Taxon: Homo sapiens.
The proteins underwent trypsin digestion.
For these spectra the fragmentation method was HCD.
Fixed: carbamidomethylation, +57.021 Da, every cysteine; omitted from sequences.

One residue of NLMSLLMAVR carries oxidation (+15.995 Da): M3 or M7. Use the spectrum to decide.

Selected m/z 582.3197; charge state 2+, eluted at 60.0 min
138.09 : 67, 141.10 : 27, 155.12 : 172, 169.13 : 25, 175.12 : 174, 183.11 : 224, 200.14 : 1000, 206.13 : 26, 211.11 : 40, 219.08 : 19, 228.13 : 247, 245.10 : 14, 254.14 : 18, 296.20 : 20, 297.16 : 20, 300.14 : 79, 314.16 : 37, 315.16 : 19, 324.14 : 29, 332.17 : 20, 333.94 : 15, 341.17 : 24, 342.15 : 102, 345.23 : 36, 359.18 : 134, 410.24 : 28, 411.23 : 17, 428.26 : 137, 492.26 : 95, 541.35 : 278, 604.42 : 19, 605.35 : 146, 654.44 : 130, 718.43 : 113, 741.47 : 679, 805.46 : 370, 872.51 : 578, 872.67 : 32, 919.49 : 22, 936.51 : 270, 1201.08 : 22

The modified site is M7, giving NLMSLLM[Oxidation]AVR. ion(s): b3 at 359.18, y5 at 605.35 and y7 at 805.46 | fits: M7 | does not fit: M3.

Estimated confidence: 0.99
Ions assigned: {"175.12": "y1", "200.14": "a2", "211.11": "b2-17", "219.08": "int MS", "228.13": "b2", "314.16": "int LMS-18", "332.17": "int LMS", "341.17": "b3-18", "342.15": "b3-17", "345.23": "y3", "359.18": "b3", "428.26": "y4-64", "492.26": "y4", "541.35": "y5-64", "605.35": "y5", "654.44": "y6-64", "718.43": "y6", "741.47": "y7-64", "805.46": "y7", "872.51": "y8-64", "936.51": "y8"}